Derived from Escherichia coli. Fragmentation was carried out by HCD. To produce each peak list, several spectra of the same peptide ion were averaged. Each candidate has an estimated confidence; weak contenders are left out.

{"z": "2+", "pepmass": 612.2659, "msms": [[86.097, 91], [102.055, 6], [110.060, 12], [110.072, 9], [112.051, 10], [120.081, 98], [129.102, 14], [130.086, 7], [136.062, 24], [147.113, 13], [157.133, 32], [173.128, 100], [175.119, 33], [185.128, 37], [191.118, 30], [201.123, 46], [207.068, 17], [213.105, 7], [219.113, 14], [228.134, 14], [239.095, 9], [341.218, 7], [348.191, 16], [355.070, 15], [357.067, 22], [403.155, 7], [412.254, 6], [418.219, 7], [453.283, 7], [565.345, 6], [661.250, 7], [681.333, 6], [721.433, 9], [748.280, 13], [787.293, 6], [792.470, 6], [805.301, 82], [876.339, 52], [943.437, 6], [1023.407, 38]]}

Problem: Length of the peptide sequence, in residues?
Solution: It contains 10 residues.

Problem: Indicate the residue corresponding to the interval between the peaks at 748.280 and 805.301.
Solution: Gap of 57.021 observed, consistent with residue mass 57.021 for glycine (G).

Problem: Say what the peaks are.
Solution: 175.12 [y1 +R] | 418.22 [y3 +GW] | 661.25 [y4 +Y[+79.9663]] | 748.28 [y5 +S] | 805.30 [y6 +G] | 403.16 [y6(2+)] | 876.34 [y7 +A] | 1023.41 [y8 +F] | 201.12 [b2 +SI] | 348.19 [b3 +F] | 787.29 [y6-H2O] | 173.13 [a2] | 191.12 [int(FA-CO)] | 219.11 [int(FA)] | 86.10 [L/I immonium] | 120.08 [F immonium]

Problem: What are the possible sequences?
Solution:
1) SIFAGSY[+79.9663]GWR: near certain